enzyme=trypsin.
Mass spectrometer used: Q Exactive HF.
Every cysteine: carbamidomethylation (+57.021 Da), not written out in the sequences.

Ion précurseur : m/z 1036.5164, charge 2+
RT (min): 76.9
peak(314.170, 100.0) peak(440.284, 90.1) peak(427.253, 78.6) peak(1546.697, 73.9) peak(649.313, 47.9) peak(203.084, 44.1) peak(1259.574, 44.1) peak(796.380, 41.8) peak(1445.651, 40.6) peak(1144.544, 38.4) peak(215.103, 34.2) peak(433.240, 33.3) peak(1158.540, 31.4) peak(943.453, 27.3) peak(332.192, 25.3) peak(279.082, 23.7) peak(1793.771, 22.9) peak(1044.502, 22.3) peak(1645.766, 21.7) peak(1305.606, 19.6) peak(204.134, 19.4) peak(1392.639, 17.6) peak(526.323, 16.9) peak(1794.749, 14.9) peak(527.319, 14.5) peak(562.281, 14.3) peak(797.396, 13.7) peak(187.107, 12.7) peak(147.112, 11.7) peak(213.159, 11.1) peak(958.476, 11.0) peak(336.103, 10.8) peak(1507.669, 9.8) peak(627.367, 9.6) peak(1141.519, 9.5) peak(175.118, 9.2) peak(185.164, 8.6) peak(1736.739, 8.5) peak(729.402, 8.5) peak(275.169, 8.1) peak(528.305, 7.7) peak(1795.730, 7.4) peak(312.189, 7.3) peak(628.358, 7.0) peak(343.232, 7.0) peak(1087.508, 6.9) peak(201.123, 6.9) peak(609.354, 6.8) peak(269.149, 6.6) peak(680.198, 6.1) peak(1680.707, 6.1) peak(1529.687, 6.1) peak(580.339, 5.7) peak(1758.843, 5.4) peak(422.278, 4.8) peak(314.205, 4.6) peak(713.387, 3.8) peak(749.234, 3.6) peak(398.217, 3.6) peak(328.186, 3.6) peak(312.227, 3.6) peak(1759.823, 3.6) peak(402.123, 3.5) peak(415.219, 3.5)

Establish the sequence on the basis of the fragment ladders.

The neutral mass of the precursor (m/z 1036.5164, 2+) is 2071.018 Da.

Series: y; read from: C-terminus; start: water plus a proton (19.018):
y1 147.112: +128.094 = K
y3 343.232: +196.120 = perhaps P + V (order unknown)
y4 440.284: +97.052 = P
y5 527.319: +87.035 = S
y6 628.358: +101.039 = T
y7 729.402: +101.044 = T
y9 958.476: +229.074 = perhaps D + N (order unknown)
y10 1087.508: +129.032 = E
y11 1144.544: +57.036 = G
y12 1259.574: +115.030 = D
y13 1445.651: +186.077 = W
y14 1546.697: +101.046 = T
y15 1645.766: +99.069 = V
y16 1758.843: +113.077 = L/I
MH+ - last y ion: 313.18 = an unresolved gap

Starting from a proton (1.007), the b series reads from the N-terminus:
b2 215.103: +214.096 = perhaps D + V (order unknown)
b3 314.170: +99.067 = V
b4 427.253: +113.083 = L/I
b5 526.323: +99.070 = V
b6 627.367: +101.044 = T

Reading, N- to C-terminus: [214.096]VLVTWDGE[229.074]TTSP[196.120]K (unresolved stretches are given as masses). I and L are not distinguished.

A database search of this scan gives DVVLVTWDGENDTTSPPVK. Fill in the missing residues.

214.096: DV, 214.095 by calculation
229.074: ND, 229.070 by calculation
196.120: PV, 196.121 by calculation
The peptide's calculated mass is 2071.011 Da.

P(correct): 99%
Fragment assignments: {"147.112": "y1", "343.232": "y3", "440.284": "y4", "527.319": "y5", "628.358": "y6", "729.402": "y7", "958.476": "y9", "1087.508": "y10", "1144.544": "y11", "1259.574": "y12", "1445.651": "y13", "1546.697": "y14", "1645.766": "y15", "1758.843": "y16", "215.103": "b2", "314.170": "b3", "427.253": "b4", "526.323": "b5", "627.367": "b6", "422.278": "y4-H2O", "1529.687": "y14-NH3", "609.354": "b6-H2O", "187.107": "a2", "185.164": "int. VL-CO", "201.123": "int. VT", "213.159": "int. VL", "312.227": "int. VVL", "314.205": "int. LVT"}